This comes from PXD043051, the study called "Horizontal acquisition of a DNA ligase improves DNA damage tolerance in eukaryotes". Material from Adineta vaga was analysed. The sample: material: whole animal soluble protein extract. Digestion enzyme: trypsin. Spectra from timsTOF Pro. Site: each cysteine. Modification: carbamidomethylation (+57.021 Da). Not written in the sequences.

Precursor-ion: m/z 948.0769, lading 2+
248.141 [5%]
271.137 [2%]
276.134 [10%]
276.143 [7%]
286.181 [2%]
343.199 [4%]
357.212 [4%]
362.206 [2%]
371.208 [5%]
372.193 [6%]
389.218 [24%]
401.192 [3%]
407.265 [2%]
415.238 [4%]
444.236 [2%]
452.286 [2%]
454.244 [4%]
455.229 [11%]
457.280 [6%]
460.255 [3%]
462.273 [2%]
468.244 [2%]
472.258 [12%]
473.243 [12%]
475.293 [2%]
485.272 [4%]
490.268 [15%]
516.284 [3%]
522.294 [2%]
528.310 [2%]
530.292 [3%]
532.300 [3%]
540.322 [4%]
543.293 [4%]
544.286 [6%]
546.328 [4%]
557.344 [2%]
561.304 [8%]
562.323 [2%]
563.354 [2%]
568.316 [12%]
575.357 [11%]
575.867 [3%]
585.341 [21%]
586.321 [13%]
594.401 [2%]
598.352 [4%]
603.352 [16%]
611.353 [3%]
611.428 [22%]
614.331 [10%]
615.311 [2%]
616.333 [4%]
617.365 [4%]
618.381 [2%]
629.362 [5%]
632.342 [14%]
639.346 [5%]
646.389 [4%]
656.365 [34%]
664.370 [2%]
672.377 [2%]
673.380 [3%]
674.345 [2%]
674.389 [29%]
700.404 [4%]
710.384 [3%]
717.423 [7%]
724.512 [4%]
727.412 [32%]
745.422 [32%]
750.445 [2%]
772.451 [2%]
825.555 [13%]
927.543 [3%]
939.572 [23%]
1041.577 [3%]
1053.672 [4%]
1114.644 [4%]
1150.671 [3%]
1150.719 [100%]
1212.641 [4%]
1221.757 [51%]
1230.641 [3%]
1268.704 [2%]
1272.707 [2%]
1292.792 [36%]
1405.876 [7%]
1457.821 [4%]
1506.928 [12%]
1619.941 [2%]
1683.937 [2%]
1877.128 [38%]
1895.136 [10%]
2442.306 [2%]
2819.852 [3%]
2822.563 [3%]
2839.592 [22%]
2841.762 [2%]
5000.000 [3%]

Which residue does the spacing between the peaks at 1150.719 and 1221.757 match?
It works out to 71.038, which fits alanine (A) (residue mass 71.037).

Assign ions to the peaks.
y5: 611.428
y6: 724.512
y7: 825.555
y9: 1053.672
y10: 1150.719
y10 2+: 575.867
y11: 1221.757
y12: 1292.792
y13: 1405.876
y14: 1506.928
b2: 276.134
b3: 389.218
b4: 490.268
b5: 603.352
b6: 674.389
b7: 745.422
y5-NH3: 594.401
b3-H2O: 371.208
b3-NH3: 372.193
b4-H2O: 472.258
b4-NH3: 473.243
b5-H2O: 585.341
b5-NH3: 586.321
b7-H2O: 727.412
a2: 248.141
a4: 462.273
a5: 575.357
a6: 646.389
parent-NH3 2+: 939.572
parent: 1895.136
int TLAA: 357.212
int FIT: 362.206
int FITL: 475.293

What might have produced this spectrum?
- QFITLAAPLDTIPILLR (99%)

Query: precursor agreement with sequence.
That is an error of +5.3 ppm, since the calculated m/z is 948.0719.